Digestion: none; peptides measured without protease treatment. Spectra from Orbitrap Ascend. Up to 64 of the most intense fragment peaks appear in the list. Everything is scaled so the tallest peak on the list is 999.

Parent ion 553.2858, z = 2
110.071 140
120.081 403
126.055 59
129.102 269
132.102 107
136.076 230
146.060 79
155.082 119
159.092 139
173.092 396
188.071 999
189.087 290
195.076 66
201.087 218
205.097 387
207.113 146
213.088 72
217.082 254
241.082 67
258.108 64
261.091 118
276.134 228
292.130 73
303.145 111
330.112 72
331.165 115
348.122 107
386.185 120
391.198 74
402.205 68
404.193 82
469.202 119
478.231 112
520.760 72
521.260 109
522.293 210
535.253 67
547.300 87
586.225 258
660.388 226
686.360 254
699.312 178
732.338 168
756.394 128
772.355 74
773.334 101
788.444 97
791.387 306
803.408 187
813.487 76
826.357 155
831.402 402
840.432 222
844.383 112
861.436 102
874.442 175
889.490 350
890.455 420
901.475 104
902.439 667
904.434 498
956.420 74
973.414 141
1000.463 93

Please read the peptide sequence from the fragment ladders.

For the precursor at m/z 553.2858 in charge state 2+, the neutral mass is 1104.557 Da.

y series, C-terminal end first, starting from the mass of water plus a proton (19.018):
y1 205.097: +186.079 = W
y2 292.130: +87.033 = S
y3 391.198: +99.068 = V
y4 547.300: +156.102 = R
y5 660.388: +113.088 = L/I
y6 788.444: +128.056 = Q
y7 889.490: +101.046 = T
Delta (MH+ - last y): 216.07 = a gap that could be C + L/I, or D + T, or E + S

b series, read from the N-terminus, starting from a proton (1.007):
b2 217.082: +216.075 = a gap that could be C + L/I, or D + T, or E + S
b(n) 901.475: +684.393 = a stretch of undetermined residues
Last b -> MH+ - H2O (whole peptide): 186.08 = W

Combined: [216.075 Da]TQLRVSW. These steps give only the mass of each gap. Any L could be I.

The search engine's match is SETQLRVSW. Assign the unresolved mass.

Gap 216.075 -> SE (216.075)
The whole peptide comes to 1104.556 Da, against 1104.557 measured.

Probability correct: 99%
Ion assignments:
  205.10 y1
  889.49 y7
  189.09 a2
  217.08 b2
  660.39 y5
  159.09 imm. W
  901.48 b8
  788.44 y6
  547.30 y4
  391.20 y3
  292.13 y2